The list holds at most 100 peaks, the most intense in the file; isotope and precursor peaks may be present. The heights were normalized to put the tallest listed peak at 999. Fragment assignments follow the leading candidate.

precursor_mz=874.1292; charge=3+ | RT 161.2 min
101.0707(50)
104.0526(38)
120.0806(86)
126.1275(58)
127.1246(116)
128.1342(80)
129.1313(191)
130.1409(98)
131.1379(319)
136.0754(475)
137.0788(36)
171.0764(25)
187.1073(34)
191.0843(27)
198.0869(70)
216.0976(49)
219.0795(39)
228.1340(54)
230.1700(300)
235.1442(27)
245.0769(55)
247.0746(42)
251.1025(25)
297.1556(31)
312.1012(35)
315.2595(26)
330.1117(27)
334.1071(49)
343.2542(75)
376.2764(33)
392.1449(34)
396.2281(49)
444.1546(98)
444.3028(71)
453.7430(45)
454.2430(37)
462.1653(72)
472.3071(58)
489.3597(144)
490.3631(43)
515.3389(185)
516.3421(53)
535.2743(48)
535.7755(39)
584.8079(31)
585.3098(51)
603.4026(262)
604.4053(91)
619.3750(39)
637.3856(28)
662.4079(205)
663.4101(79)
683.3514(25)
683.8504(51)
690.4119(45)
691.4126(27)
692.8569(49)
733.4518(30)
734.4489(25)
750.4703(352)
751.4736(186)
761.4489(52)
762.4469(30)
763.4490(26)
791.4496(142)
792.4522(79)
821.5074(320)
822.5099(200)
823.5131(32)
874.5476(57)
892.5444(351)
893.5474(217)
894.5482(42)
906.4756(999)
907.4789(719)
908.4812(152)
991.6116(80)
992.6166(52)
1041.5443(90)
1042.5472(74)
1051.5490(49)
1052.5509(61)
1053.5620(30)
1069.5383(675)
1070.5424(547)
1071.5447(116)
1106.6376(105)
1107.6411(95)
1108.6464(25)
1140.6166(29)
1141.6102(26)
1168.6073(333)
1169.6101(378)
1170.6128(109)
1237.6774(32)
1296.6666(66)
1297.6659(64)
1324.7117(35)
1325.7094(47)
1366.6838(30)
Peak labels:
m/z 101.0707: Q immonium
m/z 104.0526: M immonium
m/z 120.0806: F immonium
m/z 126.1275: reporter ion
m/z 127.1246: reporter ion
m/z 128.1342: reporter ion
m/z 129.1313: reporter ion
m/z 130.1409: reporter ion
m/z 131.1379: reporter ion
m/z 136.0754: Y immonium
m/z 137.0788: Y immonium isotope
m/z 191.0843: int(SM-CO)
m/z 198.0869: int(QS-H2O)
m/z 216.0976: int(QS)
m/z 219.0795: int(SM)
m/z 228.1340: int(VQ)
m/z 230.1700: intact tag
m/z 245.0769: int(ED)
m/z 247.0746: int(MD)
m/z 315.2595: a1
m/z 334.1071: int(SMD)
m/z 343.2542: b1
m/z 392.1449: int(FED)
m/z 444.3028: b2
m/z 462.1653: int(QSMD)
m/z 472.3071: int(NK(tmt))
m/z 489.3597: y2
m/z 490.3631: y2 isotope
m/z 515.3389: b3
m/z 516.3421: b3 isotope
m/z 603.4026: y3
m/z 604.4053: y3 isotope
m/z 619.3750: int(FNK(tmt))
m/z 662.4079: b4
m/z 663.4101: b4 isotope
m/z 690.4119: int(AFNK(tmt))
m/z 691.4126: int(AFNK(tmt)) isotope
m/z 750.4703: y4
m/z 751.4736: y4 isotope
m/z 763.4490: a5
m/z 791.4496: b5
m/z 792.4522: b5 isotope
m/z 821.5074: y5
m/z 822.5099: y5 isotope
m/z 823.5131: y5 2nd isotope
m/z 892.5444: y6
m/z 893.5474: y6 isotope
m/z 894.5482: y6 2nd isotope
m/z 906.4756: b6
m/z 907.4789: b6 isotope
m/z 908.4812: b6 2nd isotope
m/z 991.6116: y7
m/z 992.6166: y7 isotope
m/z 1041.5443: a7
m/z 1042.5472: a7 isotope
m/z 1069.5383: b7
m/z 1070.5424: b7 isotope
m/z 1071.5447: b7 2nd isotope
m/z 1106.6376: y8
m/z 1107.6411: y8 isotope
m/z 1108.6464: y8 2nd isotope
m/z 1140.6166: a8
m/z 1141.6102: a8 isotope
m/z 1168.6073: b8
m/z 1169.6101: b8 isotope
m/z 1170.6128: b8 2nd isotope
m/z 1237.6774: y9
m/z 1296.6666: b9
m/z 1297.6659: b9 isotope
m/z 1324.7117: y10
m/z 1325.7094: y10 isotope
Leading candidate: (tmt)-ITAFEDYVQSMDVAAFNK(tmt)I, probability 99%
Elemental formula: C114[13C]8H188N24[15N]2O35S; Calculated monoisotopic mass: 2619.3660 Da; Error: -0.1 ppm; Matched intensity: 90%; Source protein: Elongation factor 1-beta (EEF1B2, A0ABI7ZC41); Measured neutral mass: 2619.366 Da; Order not fixed by the main ion series: K18-I19

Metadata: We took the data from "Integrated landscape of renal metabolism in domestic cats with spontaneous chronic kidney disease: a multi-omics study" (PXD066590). The biological source of the sample is Felis catus. Recorded for this sample: material: kidney medulla. Digestion was done with trypsin. Measured on Orbitrap Fusion Lumos.